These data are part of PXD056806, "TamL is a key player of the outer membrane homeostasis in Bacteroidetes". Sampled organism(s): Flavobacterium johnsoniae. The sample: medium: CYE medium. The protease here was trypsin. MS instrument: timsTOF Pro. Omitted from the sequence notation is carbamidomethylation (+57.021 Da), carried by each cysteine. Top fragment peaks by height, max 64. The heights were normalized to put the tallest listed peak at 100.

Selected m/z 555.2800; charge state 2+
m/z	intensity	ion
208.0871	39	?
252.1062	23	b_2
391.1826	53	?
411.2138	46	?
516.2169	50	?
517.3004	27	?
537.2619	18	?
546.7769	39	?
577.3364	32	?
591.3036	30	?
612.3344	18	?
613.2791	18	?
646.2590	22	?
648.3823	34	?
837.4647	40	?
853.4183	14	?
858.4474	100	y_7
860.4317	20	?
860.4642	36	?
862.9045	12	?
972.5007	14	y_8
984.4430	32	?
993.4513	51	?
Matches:
  HNPIEGTWR	90%
PTMs: none
Theoretical neutral mass: 1108.5414 Da
Mass error: +3.7 ppm
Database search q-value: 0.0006
Protein match: Lipocalin-like domain-containing protein (SAMN05444388_102465, A0A1M5JC09)
Residues: 23-31
Organism: Flavobacterium johnsoniae
Observed mass: 1108.545 Da
Order taken from the database: P3-R9